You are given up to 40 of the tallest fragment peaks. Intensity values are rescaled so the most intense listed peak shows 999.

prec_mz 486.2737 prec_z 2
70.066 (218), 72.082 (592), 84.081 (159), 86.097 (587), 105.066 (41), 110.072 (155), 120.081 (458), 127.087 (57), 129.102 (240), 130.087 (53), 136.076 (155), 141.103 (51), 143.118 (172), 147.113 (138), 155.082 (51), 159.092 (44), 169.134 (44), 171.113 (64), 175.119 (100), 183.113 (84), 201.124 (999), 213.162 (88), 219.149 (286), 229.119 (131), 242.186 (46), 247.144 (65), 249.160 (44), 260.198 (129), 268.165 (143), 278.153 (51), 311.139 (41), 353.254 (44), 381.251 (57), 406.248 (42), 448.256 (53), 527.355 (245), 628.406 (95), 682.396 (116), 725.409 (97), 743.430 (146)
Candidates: {"DLDTPGLLK": 0.99}
Mods: none; Matched intensity: 58%; Cleavages seen: 5 of 8; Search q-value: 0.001; Order taken from the database: D1-L2, P5-L7
What each peak is: 70.066 (imm P) | 84.081 (imm K-NH3) | 86.097 (imm L/I) | 127.087 (PG-CO internal) | 129.102 (y1-H2O+) | 130.087 (y1-NH3+) | 143.118 (GL-CO internal) | 147.113 (y1+) | 155.082 (PG internal) | 171.113 (GL internal) | 201.124 (a2+) | 229.119 (b2+) | 242.186 (y2-H2O+) | 260.198 (y2+) | 268.165 (PGL internal) | 381.251 (PGLL internal) | 527.355 (y5+) | 628.406 (y6+) | 743.430 (y7+)

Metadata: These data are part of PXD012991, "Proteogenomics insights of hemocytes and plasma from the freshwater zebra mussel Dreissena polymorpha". The sample was taken from Dreissena polymorpha. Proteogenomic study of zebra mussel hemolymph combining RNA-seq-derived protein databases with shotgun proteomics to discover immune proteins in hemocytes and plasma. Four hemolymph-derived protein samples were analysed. The protease here was trypsin. MS instrument: Q Exactive.